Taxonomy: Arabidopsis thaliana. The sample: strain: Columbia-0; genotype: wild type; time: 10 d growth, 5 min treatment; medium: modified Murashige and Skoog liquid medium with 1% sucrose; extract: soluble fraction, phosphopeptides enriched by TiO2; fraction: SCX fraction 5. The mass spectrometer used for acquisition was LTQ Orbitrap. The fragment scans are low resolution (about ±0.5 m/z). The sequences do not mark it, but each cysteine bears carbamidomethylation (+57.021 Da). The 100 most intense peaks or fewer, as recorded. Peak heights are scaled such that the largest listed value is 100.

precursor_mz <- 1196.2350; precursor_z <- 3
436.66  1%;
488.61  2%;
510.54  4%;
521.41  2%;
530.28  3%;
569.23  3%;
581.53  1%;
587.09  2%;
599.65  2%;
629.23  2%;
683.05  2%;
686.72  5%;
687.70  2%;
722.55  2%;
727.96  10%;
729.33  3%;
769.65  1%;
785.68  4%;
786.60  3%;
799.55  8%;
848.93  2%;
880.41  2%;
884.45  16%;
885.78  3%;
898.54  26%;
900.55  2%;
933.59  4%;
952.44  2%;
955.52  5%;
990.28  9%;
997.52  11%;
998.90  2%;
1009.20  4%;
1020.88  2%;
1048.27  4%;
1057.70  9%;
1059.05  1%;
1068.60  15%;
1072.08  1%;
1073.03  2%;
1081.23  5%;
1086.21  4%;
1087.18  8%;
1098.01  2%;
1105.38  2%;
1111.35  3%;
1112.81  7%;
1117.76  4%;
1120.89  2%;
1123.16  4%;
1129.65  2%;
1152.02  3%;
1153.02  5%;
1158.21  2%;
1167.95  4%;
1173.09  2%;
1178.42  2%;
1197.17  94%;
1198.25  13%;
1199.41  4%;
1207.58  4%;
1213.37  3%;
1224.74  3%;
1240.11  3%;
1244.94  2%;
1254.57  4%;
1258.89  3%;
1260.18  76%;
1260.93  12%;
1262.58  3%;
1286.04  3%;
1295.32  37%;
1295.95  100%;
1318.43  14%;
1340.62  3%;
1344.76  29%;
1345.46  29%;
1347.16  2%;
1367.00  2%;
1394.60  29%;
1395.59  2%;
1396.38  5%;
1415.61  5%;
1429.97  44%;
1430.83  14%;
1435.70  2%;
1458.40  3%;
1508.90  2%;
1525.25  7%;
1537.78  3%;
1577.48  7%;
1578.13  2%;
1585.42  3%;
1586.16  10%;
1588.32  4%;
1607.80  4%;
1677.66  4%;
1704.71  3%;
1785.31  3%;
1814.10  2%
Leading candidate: unknown
Measured neutral mass: 3585.683 Da